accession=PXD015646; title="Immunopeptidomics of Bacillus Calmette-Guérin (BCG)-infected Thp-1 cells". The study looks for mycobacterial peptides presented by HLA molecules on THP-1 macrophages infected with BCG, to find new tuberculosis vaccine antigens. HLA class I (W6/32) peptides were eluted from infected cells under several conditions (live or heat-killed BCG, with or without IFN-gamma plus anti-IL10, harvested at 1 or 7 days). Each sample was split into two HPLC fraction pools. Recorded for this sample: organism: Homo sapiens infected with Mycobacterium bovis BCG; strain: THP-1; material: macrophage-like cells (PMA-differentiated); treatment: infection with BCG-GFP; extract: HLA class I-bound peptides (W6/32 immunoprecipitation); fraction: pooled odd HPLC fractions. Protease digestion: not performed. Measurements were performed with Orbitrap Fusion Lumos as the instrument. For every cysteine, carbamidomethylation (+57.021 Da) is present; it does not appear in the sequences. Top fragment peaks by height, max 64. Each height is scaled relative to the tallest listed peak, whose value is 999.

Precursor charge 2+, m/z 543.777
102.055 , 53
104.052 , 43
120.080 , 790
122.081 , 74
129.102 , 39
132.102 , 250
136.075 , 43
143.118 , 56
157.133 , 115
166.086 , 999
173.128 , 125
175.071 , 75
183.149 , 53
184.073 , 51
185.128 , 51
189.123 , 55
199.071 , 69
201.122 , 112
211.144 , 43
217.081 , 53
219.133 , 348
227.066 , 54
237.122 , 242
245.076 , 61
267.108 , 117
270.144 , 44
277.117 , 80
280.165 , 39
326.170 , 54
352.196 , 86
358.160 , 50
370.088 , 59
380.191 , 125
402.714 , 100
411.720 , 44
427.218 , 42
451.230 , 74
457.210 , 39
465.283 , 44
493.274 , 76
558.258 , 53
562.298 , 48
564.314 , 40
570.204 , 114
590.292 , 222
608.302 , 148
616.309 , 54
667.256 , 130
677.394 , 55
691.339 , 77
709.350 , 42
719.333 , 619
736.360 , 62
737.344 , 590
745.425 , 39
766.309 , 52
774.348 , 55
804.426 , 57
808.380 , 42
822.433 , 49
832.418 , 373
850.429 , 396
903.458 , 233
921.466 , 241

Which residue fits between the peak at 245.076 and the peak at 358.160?
The step is 113.084; leucine or isoleucine (L/I) has residue mass 113.084 and matches it.

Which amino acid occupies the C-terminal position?
Phenylalanine, F.

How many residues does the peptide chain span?
Number of residues: 9.

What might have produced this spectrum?
1. EDLIHEIAF [0.99]

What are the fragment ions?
[(166.086, "y1 +F"), (237.122, "y2 +A"), (616.309, "y5 +HEI"), (245.076, "b2 +ED"), (358.160, "b3 +L"), (608.302, "b5 +IH"), (737.344, "b6 +E"), (850.429, "b7 +I"), (921.466, "b8 +A"), (227.066, "b2-H2O"), (590.292, "b5-H2O"), (719.333, "b6-H2O"), (832.418, "b7-H2O"), (903.458, "b8-H2O"), (102.055, "a1"), (217.081, "a2"), (709.350, "a6"), (822.433, "a7"), (157.133, "internal IA-CO"), (185.128, "internal IA"), (267.108, "internal HE"), (380.191, "internal IHE"), (451.230, "internal HEIA"), (493.274, "internal LIHE"), (120.080, "imm. F")]